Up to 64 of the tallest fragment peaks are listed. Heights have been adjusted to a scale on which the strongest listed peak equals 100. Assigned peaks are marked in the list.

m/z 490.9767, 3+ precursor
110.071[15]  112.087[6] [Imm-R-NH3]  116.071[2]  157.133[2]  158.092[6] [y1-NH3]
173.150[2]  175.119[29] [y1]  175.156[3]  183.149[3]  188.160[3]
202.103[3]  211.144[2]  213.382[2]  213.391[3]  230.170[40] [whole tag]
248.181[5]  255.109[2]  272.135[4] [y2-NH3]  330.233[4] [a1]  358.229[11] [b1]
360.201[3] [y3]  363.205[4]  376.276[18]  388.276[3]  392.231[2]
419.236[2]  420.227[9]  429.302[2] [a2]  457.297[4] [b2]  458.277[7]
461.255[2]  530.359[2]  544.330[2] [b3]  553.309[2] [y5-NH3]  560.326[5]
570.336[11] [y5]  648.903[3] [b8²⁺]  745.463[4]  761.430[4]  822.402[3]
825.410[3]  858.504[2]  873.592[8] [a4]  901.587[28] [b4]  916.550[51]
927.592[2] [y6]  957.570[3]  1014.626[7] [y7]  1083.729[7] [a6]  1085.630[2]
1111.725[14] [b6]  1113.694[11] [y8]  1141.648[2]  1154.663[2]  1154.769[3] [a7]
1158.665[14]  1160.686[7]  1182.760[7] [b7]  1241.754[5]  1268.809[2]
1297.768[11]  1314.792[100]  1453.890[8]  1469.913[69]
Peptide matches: {"[TMT6plex]-QVSK[TMT6plex]PLANR": "very strong"}
PTMs: a TMT 6/10/11-plex tag on the N-terminus and a TMT 6/10/11-plex tag on K4 | Chemical formula: C59[13C]8H117N17[15N]2O17 | Calculated mass: 1469.9084 Da | Error: -0.1 ppm | Matched intensity: 35% | Bond coverage: 7 of 8 | Protein: Optic atrophy 3 protein (OPA3, Q9H6K4) | Residues: 18-26 | Taxon: Homo sapiens | Observed mass: 1469.908 Da

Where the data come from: The sample was prepared from Homo sapiens. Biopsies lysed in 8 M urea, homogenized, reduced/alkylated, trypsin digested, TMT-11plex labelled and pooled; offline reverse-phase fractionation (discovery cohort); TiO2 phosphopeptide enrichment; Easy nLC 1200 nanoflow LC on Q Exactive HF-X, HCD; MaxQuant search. Enzyme: trypsin. The instrument in this experiment was Q Exactive HF-X. The software merged each recognised isotope cluster into one peak at charge 1.